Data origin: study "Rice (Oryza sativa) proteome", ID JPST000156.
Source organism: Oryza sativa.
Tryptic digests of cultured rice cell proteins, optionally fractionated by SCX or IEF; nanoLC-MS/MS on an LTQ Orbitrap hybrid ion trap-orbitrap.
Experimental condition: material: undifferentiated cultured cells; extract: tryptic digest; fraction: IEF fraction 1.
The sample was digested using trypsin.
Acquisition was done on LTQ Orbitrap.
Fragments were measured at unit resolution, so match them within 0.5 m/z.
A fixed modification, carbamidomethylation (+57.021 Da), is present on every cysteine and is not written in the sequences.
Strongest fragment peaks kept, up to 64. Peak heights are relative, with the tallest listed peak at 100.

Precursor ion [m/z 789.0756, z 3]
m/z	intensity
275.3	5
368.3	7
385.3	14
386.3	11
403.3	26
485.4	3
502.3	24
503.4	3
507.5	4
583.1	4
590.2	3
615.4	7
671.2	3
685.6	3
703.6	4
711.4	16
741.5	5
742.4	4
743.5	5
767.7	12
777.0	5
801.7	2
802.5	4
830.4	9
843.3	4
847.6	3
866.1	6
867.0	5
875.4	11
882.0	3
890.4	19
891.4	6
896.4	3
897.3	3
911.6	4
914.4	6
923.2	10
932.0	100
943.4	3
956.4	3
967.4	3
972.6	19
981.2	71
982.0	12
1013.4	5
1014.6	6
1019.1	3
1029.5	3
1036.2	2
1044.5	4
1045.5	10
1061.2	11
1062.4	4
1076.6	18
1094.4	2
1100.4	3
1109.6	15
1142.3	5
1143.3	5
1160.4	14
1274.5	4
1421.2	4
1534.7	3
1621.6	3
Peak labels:
y3: 403.3
y4: 502.3
y5: 615.4
y7: 830.4
y16(2+): 847.6
y18(2+): 911.6
y20(2+): 1019.1
y21(2+): 1076.6
b7: 671.2
b9: 843.3
b10: 914.4
b14: 1274.5
b16: 1534.7
b16(2+): 767.7
b18(2+): 875.4
b19(2+): 932.0
b20(2+): 981.2
b21(2+): 1045.5
b22(2+): 1109.6
b10-H2O: 896.4
b17-H2O(2+): 802.5
b19-H2O(2+): 923.2
b20-H2O(2+): 972.6
b15(2+) or b8-NH3: 711.4
y4 13C: 503.4
Peptide candidates:
- LVDTNGAGDAFVGGFLSQLVQQK selected as M+1, 90%
Mods: none
Elemental formula: C105H166N28O34
Theoretical neutral mass: 2363.2121 Da
Intensity explained: 65%
Bond coverage: 13 of 22